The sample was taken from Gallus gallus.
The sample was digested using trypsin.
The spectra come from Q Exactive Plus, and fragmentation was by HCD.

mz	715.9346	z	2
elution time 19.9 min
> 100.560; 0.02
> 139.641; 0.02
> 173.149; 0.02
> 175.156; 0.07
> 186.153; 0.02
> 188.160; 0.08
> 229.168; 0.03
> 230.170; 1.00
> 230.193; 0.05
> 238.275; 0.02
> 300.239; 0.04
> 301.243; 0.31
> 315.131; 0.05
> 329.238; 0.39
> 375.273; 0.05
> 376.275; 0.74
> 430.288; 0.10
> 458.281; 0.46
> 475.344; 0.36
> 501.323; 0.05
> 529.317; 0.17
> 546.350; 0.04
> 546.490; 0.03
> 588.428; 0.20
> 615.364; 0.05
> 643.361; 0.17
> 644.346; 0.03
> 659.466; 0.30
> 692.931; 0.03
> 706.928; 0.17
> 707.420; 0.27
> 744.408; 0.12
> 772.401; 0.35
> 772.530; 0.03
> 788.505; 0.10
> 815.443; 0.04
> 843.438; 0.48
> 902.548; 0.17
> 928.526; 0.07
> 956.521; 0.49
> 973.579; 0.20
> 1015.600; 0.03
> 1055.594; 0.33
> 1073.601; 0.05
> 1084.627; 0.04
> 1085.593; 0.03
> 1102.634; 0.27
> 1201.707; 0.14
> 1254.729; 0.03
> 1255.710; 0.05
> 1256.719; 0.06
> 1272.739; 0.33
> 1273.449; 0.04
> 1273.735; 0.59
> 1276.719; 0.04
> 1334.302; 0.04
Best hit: (tmt)-VEANEALVK(tmt)
How sure: 0.99
Formula: C58[13C]8H113N13[15N]2O19 | Error: +0.0 ppm | Explained intensity: 79% | Backbone bonds with an ion: 8 of 8 | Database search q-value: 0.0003 | Protein match: ATP synthase F(1) complex subunit delta, mitochondrial (ATP5D, A0A1D5NW93) | Stretches of unproven order: none
Matched peaks:
  230.170 cleaved tag
  301.243 a1
  315.131 int. EAN
  329.238 b1
  376.275 y1
  430.288 a2
  458.281 b2
  475.344 y2
  501.323 a3
  529.317 b3
  588.428 y3
  615.364 a4
  643.361 b4
  659.466 y4
  706.928 prec-H2O^2
  707.420 prec-NH3^2
  744.408 a5
  772.401 b5
  788.505 y5
  815.443 a6
  843.438 b6
  902.548 y6
  928.526 a7
  956.521 b7
  973.579 y7
  1055.594 b8
  1084.627 y8-H2O
  1085.593 y8-NH3
  1102.634 y8